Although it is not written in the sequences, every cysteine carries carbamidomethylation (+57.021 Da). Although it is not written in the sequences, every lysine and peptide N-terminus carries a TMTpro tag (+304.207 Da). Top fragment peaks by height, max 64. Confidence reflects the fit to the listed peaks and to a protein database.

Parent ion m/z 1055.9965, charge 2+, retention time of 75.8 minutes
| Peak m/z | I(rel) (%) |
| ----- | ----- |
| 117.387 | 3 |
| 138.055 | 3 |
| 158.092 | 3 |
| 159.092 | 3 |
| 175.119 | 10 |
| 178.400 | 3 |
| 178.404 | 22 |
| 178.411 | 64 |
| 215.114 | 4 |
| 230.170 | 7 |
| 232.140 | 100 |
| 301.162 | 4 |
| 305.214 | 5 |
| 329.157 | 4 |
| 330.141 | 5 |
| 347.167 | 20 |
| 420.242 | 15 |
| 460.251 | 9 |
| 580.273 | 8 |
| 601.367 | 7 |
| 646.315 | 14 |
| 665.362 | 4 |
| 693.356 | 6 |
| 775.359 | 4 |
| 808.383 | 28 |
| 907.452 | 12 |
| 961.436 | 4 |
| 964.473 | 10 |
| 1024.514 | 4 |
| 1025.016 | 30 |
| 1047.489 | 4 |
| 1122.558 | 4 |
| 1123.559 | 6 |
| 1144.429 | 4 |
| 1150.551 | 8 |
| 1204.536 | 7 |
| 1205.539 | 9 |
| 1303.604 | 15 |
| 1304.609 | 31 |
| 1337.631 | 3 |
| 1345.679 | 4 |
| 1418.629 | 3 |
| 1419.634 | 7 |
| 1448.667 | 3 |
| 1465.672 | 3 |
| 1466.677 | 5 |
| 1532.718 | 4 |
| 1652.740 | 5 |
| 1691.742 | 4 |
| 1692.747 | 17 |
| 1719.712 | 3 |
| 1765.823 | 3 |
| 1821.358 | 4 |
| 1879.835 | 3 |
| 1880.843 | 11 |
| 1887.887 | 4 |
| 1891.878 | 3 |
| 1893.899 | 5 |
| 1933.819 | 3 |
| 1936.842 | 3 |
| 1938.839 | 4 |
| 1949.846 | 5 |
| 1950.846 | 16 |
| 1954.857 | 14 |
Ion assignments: y1-NH3 (158.092), immonium W (159.092), y1 (175.119), y2-NH3 (215.114), y2 (232.140), intact tag (305.214), y3-H2O (329.157), y3-NH3 (330.141), y3 (347.167), b1 (420.242), y4 (460.251), b2 (580.273), y6 (646.315), a3 (665.362), b3 (693.356), y7 (775.359), b4 (808.383), b5 (907.452), y8 (961.436), b6 (964.473), prec-NH3^2 (1047.489), a7 (1122.558), b7 (1150.551), y10 (1204.536), y10 isotope (1205.539), y11 (1303.604), y12 (1418.629), b9 (1465.672), y14 (1691.742), b13 (1879.835)
Rank 1: DCIDVGWWEGELN(deam)GR, 99%
PTMs: deamidation on N13
Chemical formula: C86[13C]7H136N22[15N]2O30S
Calculated monoisotopic mass: 2109.9750 Da
Precursor error: +1.6 ppm
Backbone bonds with an ion: 13 of 14
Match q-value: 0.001
From protein: SH3 domain-containing kinase-binding protein 1 (SH3KBP1, Q96B97)
Organism: Homo sapiens

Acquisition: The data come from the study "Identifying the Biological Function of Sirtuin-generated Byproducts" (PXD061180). This sample is of Homo sapiens origin. Sample conditions: strain: HCT116; material: cell lysate; extract: soluble fraction after 48-58 °C heat gradient; multiplexed treatments: water control, O-acetyl-ADP-ribose, ADP-ribose, nicotinamide, NAD, AMP (1 mM each). The protein sample was treated with trypsin for digestion. Which instrument and fragmentation? Orbitrap Fusion Lumos and HCD.